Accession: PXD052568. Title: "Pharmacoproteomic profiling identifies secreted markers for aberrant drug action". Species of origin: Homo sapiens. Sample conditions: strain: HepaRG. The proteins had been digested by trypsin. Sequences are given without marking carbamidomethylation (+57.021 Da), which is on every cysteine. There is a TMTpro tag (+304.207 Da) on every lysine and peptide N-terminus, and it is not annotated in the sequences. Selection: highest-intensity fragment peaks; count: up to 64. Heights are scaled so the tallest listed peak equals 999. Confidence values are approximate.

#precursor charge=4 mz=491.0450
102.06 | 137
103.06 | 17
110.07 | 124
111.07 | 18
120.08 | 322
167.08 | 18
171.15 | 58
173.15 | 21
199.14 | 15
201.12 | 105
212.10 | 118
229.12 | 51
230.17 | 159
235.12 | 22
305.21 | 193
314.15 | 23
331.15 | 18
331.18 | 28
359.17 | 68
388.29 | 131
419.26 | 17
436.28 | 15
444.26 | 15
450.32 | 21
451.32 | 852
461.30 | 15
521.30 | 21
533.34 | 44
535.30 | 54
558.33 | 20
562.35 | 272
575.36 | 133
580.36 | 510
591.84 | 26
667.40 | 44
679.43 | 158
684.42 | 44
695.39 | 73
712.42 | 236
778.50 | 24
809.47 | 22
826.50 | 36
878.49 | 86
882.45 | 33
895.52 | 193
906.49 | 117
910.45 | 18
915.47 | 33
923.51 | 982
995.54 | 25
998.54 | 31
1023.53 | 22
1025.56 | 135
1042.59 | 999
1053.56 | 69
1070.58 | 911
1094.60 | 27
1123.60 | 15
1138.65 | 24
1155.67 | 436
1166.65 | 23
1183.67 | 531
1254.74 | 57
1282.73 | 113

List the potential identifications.
NRHPNFLVVEK - almost certain, 99%

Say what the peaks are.
y1 451.32; y2 580.36; y3 679.43; y4 778.50; b1 419.26; b2 575.36; b3 712.42; b4 809.47; b5 923.51; b6 1070.58; b7 1183.67; b8 1282.73; y2-H2O 562.35; b2-NH3 558.33; b3-NH3 695.39; b5-NH3 906.49; b6-NH3 1053.56; b7-NH3 1166.65; a3 684.42; a5 895.52; a6 1042.59; a7 1155.67; a8 1254.74; int VV-CO 171.15; int VV 199.14; int VE-CO 201.12; int PN 212.10; int VE 229.12; int HP 235.12; int PNF 359.17; immonium E 102.06; immonium H 110.07; immonium F 120.08; whole tag 305.21; immonium H 13C 111.07

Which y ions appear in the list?
y1, y2, y3 and y4.

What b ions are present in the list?
b1, b2, b3, b4, b5, b6, b7 and b8.

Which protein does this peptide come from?
V-type proton ATPase subunit F (ATP6V1F, Q16864), residues 31 to 41.

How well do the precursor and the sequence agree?
Calc. m/z 491.0449, error +0.3 ppm.